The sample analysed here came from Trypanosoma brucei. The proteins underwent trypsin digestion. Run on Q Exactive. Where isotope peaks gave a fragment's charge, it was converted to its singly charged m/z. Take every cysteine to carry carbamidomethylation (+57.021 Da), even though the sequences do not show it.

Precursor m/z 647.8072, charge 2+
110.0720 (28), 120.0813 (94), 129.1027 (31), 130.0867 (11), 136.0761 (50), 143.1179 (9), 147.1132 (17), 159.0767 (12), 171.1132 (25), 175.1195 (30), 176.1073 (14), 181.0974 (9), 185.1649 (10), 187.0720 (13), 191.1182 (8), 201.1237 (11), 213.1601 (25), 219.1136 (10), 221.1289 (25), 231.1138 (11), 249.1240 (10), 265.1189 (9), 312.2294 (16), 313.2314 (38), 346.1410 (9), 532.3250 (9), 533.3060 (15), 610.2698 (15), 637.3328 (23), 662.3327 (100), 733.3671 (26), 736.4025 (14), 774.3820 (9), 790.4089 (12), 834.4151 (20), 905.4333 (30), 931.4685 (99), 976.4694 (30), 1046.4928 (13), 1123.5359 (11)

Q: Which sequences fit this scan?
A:
1) FTDPTAPSMTAR	confident, 99%

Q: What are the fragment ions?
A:
| m/z | ion |
|---|---|
| 120.0813 | imm F |
| 175.1195 | y1 |
| 221.1289 | a2 |
| 231.1138 | b2-H2O |
| 249.1240 | b2 |
| 346.1410 | b3-H2O |
| 662.3327 | y6 |
| 733.3671 | y7 |
| 834.4151 | y8 |
| 931.4685 | y9 |
| 1046.4928 | y10 |

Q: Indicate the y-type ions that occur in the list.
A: y1, y6, y7, y8, y9 and y10.

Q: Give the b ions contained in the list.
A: b2.

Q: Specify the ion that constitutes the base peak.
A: The peak at m/z 662.3327 is assigned to y6, which represents the last 6 residues (PSMTAR), charge 1+.